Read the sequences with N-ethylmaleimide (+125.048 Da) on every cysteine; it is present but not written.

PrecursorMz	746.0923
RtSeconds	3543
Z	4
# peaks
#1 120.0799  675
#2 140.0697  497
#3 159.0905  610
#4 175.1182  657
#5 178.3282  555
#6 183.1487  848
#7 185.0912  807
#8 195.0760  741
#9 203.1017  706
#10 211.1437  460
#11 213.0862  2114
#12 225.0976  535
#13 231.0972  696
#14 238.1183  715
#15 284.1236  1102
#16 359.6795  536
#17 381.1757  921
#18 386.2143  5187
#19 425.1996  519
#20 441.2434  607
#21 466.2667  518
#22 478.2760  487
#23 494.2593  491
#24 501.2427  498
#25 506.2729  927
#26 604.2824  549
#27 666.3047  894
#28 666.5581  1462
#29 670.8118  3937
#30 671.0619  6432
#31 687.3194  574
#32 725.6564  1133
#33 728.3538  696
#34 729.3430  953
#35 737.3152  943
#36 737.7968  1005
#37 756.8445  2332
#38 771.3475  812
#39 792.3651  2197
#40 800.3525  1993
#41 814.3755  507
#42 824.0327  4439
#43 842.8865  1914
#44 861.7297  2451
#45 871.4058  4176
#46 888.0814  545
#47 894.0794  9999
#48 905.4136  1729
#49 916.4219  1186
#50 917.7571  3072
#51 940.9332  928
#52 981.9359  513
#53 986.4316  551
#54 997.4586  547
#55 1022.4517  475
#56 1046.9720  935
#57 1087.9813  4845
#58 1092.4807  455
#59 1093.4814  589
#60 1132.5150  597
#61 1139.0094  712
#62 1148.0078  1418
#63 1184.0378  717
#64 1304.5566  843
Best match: ETAPLASHPDMFTASARPDDPSWDPNR
Confidence in the match: 99%
Modified residues: none
Calculated mass: 2980.3410 Da
Backbone bonds with an ion: 19 of 26
Order taken from the database: E1-T2, P9-D10, S15-A16, R17-D19, P21-S22, P25-N26
Assignments:
175.12,y1 +R
386.21,y3 +PN
501.24,y4 +D
687.32,y5 +W
871.41,y7 +PS
986.43,y8 +D
756.84,y13²⁺
792.37,y14²⁺ +A
842.89,y15²⁺ +T
916.42,y16²⁺ +F
981.94,y17²⁺ +M
1087.98,y19²⁺ +PD
725.66,y19³⁺
771.35,y20³⁺ +H
800.35,y21³⁺ +S
824.03,y22³⁺ +A
861.73,y23³⁺ +L
894.08,y24³⁺ +P
670.81,y24⁴⁺
917.76,y25³⁺ +A
231.10,b2 +ET
814.38,b16²⁺
213.09,b2-H2O
284.12,b3-H2O
381.18,b4-H2O
494.26,b5-H2O
1132.52,b11-H2O
1046.97,b20-H2O²⁺
1139.01,b22-H2O²⁺
203.10,a2
183.15,internal PL-CO
185.09,internal PS
211.14,internal PL
225.10,internal SH
506.27,internal PLASH
120.08,F immonium
159.09,W immonium
671.06,y24⁴⁺ iso1

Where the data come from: Species in the dataset: Yarrowia lipolytica and Rhodotorula toruloides. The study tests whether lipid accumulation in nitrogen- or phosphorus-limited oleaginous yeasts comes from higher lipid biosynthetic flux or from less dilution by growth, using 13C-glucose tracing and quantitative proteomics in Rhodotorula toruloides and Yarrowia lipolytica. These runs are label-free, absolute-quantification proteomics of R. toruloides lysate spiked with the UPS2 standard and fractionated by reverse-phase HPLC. Experimental condition: strain: IFO0880; material: cells; method: label-free data-dependent acquisition, Orbitrap Fusion Lumos. Protease used: trypsin. How were the ions fragmented? By HCD.